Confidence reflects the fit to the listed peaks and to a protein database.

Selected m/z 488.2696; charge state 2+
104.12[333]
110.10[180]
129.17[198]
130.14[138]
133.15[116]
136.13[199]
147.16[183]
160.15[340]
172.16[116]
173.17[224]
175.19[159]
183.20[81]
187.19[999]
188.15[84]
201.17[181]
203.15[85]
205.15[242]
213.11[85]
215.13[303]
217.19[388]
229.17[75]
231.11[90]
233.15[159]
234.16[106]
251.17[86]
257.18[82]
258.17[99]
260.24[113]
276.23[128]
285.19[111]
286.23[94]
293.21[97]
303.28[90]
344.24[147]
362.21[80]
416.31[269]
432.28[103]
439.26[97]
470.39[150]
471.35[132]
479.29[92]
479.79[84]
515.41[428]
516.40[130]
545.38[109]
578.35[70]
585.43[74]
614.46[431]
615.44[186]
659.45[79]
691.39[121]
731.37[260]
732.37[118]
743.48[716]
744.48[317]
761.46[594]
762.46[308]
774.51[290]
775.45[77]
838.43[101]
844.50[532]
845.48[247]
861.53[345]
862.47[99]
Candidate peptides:
1) MTEVVLQR 0.99
Formula: C41H74N12O13S; Precursor error: +2.8 ppm; Explained intensity: 37%; Bonds covered: 7 of 7; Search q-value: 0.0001; Protein: Phosphoglycolate phosphatase (Nmar_0685, A9A492); Organism: Nitrosopumilus maritimus; Neutral mass: 974.525 Da; Order taken from the database: none
Annotation: 743.48 = y6+ | 844.50 = y7+ | 614.46 = y5+ | 515.41 = y4+ | 744.48 = y6+ isotope | 215.13 = b2-H2O+ | 416.31 = y3+ | 845.48 = y7+ isotope | 205.15 = a2+ | 615.44 = y5+ isotope | 233.15 = b2+ | 175.19 = y1+ | 344.24 = b3-H2O+ | 516.40 = y4+ isotope | 285.19 = y2-H2O+ | 258.17 = y4++ | 479.29 = precursor-H2O++ | 303.28 = y2+ | 362.21 = b3+

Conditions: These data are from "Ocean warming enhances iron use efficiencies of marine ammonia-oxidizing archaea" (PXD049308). organism=Nitrosopumilus maritimus SCM1. Conditions of this sample: strain: SCM1; material: whole cells; medium: trace metal clean medium with 1 mM ammonia. Proteins were proteolysed with trypsin. MS instrument: Orbitrap Fusion. The fragment scans are low resolution (about ±0.5 m/z).